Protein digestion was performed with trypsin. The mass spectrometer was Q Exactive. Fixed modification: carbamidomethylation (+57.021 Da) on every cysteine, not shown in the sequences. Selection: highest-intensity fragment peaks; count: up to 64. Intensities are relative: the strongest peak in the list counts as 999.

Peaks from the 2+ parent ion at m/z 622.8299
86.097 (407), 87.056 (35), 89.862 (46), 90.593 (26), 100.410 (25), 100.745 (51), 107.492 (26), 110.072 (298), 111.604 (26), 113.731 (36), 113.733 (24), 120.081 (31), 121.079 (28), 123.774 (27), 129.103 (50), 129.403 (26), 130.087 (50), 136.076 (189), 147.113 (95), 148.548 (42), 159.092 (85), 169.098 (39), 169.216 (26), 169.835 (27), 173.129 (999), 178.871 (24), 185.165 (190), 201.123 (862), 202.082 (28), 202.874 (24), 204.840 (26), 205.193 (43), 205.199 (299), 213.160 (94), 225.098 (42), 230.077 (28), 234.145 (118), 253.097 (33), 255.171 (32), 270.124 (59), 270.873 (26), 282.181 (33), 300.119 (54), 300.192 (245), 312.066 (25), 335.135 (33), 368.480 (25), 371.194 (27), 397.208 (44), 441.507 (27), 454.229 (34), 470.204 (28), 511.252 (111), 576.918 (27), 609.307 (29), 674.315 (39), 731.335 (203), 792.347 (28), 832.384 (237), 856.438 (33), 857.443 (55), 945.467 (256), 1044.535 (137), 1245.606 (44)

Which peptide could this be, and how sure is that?
SIVLTGYGGYSK (near certain, 99%)

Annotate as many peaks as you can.
86.097 imm(L/I), 129.103 y1-H2O, 130.087 y1-NH3, 136.076 imm(Y), 147.113 y1, 173.129 a2, 185.165 internal-IV-CO, 201.123 b2, 213.160 internal-IV, 234.145 y2, 282.181 b3-H2O, 300.192 b3, 335.135 internal-GYGG, 397.208 y3, 454.229 y4, 511.252 y5, 674.315 y6, 731.335 y7, 832.384 y8, 945.467 y9, 1044.535 y10

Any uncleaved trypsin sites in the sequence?
No.

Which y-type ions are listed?
y1, y2, y3, y4, y5, y6, y7, y8, y9 and y10.

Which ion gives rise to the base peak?
Peak at m/z 173.129, assigned a2: the first 2 residues (SI), charge 1+, minus CO.

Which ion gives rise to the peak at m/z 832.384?
m/z 832.384: y8, the last 8 residues (TGYGGYSK), charge 1+.